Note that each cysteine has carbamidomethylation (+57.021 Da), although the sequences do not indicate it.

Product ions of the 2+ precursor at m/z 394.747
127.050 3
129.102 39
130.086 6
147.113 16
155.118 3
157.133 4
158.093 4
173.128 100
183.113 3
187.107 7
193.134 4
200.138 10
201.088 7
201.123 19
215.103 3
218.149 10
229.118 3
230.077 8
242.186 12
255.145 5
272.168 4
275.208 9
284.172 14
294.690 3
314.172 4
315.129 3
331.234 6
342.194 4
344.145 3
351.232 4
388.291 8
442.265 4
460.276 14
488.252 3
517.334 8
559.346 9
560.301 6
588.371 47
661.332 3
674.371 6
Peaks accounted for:
129.102	y1-H2O
130.086	y1-NH3
147.113	y1
173.128	a2
183.113	b2-H2O
201.088	int AE
201.123	b2
242.186	y2-H2O
294.690	y5^2
314.172	int IAE
351.232	y6^2
388.291	y3
442.265	int IAEK
517.334	y4
588.371	y5
Assignment: SIAEKLK
P(correct): 0.95
Other possibilities: none
Modified residues: none; Matched intensity: 65%; Bonds covered: 5 of 6; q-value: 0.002; Neutral mass: 787.479 Da; Peptide ends: one end was not made by the enzyme; Order not shown by the fragments: K5-L6

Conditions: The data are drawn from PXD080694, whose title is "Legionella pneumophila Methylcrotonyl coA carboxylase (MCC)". Organisms in this study: Legionella pneumophila subsp. pneumophila and Legionella pneumophila subsp. pneumophila str. Philadelphia 1. Conditions of this sample: strain: Philadelphia 1 (ATCC 33152); extract: StrepXT affinity purification, SDS-PAGE gel band. The protein sample was treated with trypsin for digestion. Acquisition was done on Orbitrap Exploris 240.